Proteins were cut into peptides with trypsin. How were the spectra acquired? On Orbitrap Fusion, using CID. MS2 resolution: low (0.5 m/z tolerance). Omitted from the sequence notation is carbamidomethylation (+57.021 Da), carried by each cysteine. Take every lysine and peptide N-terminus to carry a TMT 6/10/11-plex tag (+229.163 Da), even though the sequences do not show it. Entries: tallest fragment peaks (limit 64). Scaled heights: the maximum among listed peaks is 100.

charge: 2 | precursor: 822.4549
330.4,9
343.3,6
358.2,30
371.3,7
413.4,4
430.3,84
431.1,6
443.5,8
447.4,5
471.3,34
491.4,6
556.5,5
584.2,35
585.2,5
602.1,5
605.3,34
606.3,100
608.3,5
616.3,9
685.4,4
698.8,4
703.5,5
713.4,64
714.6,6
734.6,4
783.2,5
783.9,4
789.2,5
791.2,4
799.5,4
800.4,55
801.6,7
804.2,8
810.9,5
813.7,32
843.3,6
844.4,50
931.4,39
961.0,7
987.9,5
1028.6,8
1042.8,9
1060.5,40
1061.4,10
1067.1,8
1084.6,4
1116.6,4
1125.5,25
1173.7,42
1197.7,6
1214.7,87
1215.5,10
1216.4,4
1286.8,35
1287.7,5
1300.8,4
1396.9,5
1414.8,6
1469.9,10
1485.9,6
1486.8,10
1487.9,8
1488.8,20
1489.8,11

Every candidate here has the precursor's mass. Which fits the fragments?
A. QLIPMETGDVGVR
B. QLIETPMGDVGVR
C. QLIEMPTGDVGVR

C, that is, QLIEMPTGDVGVR. Count of matched b and y ions: 12 for A, 13 for B and 16 for C.

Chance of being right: 0.99
Ions assigned:
430.3 y4
703.5 y7
800.4 y8
931.4 y9
1060.5 y10
1173.7 y11
1286.8 y12
358.2 b1
471.3 b2
584.2 b3
713.4 b4
844.4 b5
1042.8 b7
1214.7 b9
1469.9 b12
413.4 y4-NH3
1197.7 b9-NH3
330.4 a1
443.5 a2
556.5 a3
813.7 precursor-H2O²⁺
431.1 y4 iso1
585.2 b3 iso1
714.6 b4 iso1
801.6 y8 iso1
1061.4 y10 iso1
1215.5 b9 iso1
1287.7 y12 iso1